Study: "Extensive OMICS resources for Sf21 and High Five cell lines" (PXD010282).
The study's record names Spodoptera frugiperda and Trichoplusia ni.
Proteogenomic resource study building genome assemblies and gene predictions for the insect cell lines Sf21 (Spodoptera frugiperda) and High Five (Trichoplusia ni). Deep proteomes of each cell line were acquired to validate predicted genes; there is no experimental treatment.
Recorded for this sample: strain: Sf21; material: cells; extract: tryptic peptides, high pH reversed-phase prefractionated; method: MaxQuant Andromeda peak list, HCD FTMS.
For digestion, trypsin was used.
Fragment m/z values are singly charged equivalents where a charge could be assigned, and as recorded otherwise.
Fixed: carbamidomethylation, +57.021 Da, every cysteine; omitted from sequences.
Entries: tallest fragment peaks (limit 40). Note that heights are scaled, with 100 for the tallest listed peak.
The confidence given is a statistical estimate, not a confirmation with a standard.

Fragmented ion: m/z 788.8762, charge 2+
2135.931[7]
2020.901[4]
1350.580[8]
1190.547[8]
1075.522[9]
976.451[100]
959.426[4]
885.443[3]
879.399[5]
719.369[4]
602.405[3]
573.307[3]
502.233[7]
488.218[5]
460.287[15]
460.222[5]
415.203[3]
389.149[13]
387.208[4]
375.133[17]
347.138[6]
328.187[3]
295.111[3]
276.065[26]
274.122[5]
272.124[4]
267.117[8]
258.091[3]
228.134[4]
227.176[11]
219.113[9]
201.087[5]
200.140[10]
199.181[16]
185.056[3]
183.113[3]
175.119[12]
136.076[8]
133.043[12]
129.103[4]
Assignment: ILCDVPCSGDATLR (confidence 0.99)
PTMs: only the fixed ones
Monoisotopic mass: 1575.7385 Da
Error: -0.4 ppm
Explained intensity: 74%
Bond coverage: 8 of 13
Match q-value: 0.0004
Neutral mass: 1575.738 Da
Peak identities:
2135.931[7] <?>
2020.901[4] <?>
1350.580[8] <y12>
1190.547[8] <y11>
1075.522[9] <y10>
976.451[100] <y9>
959.426[4] <y9-NH3>
885.443[3] <?>
879.399[5] <y8>
719.369[4] <y7>
602.405[3] <?>
573.307[3] <?>
502.233[7] <b4>
488.218[5] <internal-LCDV>
460.287[15] <y4>
460.222[5] <?>
415.203[3] <?>
389.149[13] <internal-LCD>
387.208[4] <b3>
375.133[17] <internal-CDV>
347.138[6] <?>
328.187[3] <?>
295.111[3] <?>
276.065[26] <internal-CD>
274.122[5] <internal-LC>
272.124[4] <?>
267.117[8] <?>
258.091[3] <internal-PC>
228.134[4] <?>
227.176[11] <b2>
219.113[9] <?>
201.087[5] <?>
200.140[10] <?>
199.181[16] <a2>
185.056[3] <?>
183.113[3] <?>
175.119[12] <y1>
136.076[8] <?>
133.043[12] <immonium C(cam)>
129.103[4] <?>